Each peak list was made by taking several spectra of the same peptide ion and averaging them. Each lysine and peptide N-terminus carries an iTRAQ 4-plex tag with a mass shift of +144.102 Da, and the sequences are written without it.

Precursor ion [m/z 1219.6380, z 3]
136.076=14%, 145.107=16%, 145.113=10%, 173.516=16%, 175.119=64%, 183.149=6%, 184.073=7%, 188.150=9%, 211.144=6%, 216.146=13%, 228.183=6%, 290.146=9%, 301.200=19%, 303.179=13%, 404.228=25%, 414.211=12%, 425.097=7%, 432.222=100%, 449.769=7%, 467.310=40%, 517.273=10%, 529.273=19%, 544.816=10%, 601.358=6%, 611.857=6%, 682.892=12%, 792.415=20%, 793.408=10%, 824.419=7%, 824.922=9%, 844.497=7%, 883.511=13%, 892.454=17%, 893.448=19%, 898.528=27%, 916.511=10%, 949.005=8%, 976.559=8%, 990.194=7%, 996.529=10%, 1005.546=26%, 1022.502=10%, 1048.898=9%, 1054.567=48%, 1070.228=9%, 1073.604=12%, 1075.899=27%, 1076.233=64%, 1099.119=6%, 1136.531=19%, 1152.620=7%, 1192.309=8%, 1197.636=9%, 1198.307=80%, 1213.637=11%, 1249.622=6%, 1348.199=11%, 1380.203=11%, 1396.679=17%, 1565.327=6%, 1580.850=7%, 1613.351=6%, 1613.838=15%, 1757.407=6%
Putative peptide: ASEPPKPLNYM[Oxidation]DILKDFLNETFQNIDR [confident]
Elemental formula: C156[13C]9H258N39[15N]3O49S | Matched intensity: 73% | Bonds covered: 18 of 26 | Order taken from the database: P5-K6, P7-N9, Y10-D12, T21-Q23, N24-I25
Fragment ions:
  136.08 Y immonium
  145.11 cleaved tag
  175.12 y1
  183.15 internal PL-CO
  188.15 a1
  211.14 internal PL
  216.15 b1
  290.15 y2
  303.18 b2
  404.23 a3
  414.21 b3-H2O
  432.22 b3
  449.77 b6²⁺
  467.31 internal PPK
  517.27 y4
  529.27 b4
  611.86 b9²⁺
  824.42 b12²⁺
  824.92 b12²⁺ isotope
  892.45 y13²⁺
  893.45 y7
  898.53 b6
  949.01 y14²⁺
  996.53 y15-H2O²⁺
  1005.55 y15²⁺
  1022.50 y8
  1073.60 b15²⁺
  1075.90 y24³⁺
  1076.23 y24³⁺ isotope
  1136.53 y9
  1198.31 prec-CH4SO³⁺
  1213.64 prec-H2O³⁺
  1249.62 y10
  1348.20 y21-CH4SO²⁺
  1380.20 y21²⁺
  1396.68 y11
  1613.35 y24²⁺
  1613.84 y24²⁺ isotope

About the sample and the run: Biological source: Plasmodium falciparum. Precursor fragmentation: HCD.